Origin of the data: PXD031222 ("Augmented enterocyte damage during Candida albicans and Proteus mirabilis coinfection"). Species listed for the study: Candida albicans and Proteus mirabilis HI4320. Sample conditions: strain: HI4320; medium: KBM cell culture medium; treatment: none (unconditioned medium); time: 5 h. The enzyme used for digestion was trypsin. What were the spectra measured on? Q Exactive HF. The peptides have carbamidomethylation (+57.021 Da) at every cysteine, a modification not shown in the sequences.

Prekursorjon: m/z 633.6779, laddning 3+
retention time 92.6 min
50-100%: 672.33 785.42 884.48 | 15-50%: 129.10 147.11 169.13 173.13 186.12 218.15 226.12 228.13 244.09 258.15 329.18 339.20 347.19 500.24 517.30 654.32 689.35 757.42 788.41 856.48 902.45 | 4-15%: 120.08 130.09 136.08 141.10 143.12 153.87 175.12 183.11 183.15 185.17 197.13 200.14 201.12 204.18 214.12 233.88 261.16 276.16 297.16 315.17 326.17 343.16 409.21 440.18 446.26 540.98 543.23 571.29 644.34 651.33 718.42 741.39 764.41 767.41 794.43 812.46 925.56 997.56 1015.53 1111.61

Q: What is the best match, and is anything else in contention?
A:
1. RVEDATLVLNVGDAVEAK (0.99)

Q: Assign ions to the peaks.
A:
129.10: y1-H2O
130.09: y1-NH3
147.11: y1
186.12: internal NV-CO
200.14: y2-H2O
201.12: y2-NH3
214.12: internal NV
218.15: y2
228.13: internal LN
244.09: internal GDA
329.18: y3-H2O
343.16: internal VGDA
347.19: y3
446.26: y4
500.24: b4
517.30: y5
571.29: b5
644.34: a6
654.32: b6-H2O
672.33: b6
689.35: y7
757.42: a7
767.41: b7-H2O
785.42: b7
788.41: y8
884.48: b8
902.45: y9
997.56: b9
1015.53: y10
1111.61: b10

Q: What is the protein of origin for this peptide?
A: 30S ribosomal protein S1 (rpsA, B4ET27, Proteus mirabilis), residues 487 to 504.

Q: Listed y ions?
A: y1, y2, y3, y4, y5, y7, y8, y9 and y10.

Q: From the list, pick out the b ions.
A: b4, b5, b6, b7, b8, b9 and b10.

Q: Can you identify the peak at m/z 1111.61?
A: The signal at m/z 1111.61 corresponds to b10, namely the first 10 residues (RVEDATLVLN), charge 1+.